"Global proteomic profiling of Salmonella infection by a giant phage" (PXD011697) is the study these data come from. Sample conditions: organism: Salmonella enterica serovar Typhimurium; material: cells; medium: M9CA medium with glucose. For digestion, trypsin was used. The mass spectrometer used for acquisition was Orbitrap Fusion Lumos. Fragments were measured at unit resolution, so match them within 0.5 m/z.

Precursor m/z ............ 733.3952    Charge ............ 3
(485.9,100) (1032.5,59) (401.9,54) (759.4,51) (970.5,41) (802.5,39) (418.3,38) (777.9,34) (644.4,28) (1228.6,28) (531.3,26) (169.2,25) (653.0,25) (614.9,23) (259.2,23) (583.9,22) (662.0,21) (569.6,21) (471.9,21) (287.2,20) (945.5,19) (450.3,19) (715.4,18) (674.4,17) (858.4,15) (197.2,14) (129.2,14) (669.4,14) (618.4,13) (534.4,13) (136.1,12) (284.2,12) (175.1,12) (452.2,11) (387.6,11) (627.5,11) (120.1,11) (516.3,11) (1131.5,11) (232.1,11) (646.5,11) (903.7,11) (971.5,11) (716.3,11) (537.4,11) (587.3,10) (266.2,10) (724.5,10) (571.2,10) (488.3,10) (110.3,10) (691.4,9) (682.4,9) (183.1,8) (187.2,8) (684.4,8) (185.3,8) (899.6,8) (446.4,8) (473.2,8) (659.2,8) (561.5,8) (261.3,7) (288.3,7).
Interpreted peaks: 175.1 y1 +R, 232.1 y2 +G, 418.3 y4 +GE, 531.3 y5 +L, 266.2 y5++, 644.4 y6 +L, 759.4 y7 +D, 858.4 y8 +V, 945.5 y9 +S, 473.2 y9++, 1032.5 y10 +S, 1131.5 y11 +V, 1228.6 y12 +P, 614.9 y12++, 287.2 b2 +[+26.0157]-LF, 537.4 b4 +IH, 674.4 b5 +H, 802.5 b6 +Q, 401.9 b6++, 450.3 b7++ +P, 970.5 b8 +A, 485.9 b8++, 534.4 b9++ +P, 583.9 b10++ +V, 627.5 b11++ +S, 777.9 b14++ +SVD, 618.4 b11-H2O++, 662.0 b12-H2O++, 259.2 a2, 120.1 imm. F, 971.5 b8 isotope
Rank 1: [+26.0157]-LFIHHQPAPVSSVDLLGEGR
Probability correct: 0.85
Competing matches: another sequence or form (0.15)
Precursor error: -0.3 ppm
Explained intensity: 67%
Cleavages seen: 16 of 19
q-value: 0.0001
Neutral mass: 2197.164 Da
Residues the ladder does not order: L1-F2, I3-H4, G17-E18